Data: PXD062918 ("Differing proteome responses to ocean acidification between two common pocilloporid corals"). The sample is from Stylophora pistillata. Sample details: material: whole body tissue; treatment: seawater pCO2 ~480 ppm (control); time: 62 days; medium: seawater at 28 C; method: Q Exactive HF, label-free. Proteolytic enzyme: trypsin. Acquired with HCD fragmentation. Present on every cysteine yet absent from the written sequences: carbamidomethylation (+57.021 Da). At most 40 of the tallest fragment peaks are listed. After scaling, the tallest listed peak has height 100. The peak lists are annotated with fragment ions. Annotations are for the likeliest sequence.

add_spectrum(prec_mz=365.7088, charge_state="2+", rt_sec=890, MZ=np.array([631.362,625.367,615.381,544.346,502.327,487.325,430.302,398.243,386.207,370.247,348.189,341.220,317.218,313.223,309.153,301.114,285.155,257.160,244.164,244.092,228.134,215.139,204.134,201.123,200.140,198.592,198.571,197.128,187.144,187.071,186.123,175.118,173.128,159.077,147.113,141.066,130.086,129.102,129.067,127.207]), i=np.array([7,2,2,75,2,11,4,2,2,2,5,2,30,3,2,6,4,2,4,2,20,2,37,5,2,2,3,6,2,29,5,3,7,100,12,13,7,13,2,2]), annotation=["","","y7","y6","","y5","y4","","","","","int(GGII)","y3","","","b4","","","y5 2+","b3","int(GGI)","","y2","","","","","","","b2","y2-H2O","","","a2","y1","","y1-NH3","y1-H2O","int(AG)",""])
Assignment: DAGGIIGK
Confidence in the match: very high
Calculated mass: 729.4021 Da | Precursor error: +1.3 ppm | Cleavages seen: 7 of 7 | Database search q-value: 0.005 | Protein match: Poly(RC)-binding protein 3 (PCBP3, A0A2B4T0A2) | Protein's organism: Stylophora pistillata | Precursor neutral mass: 729.403 Da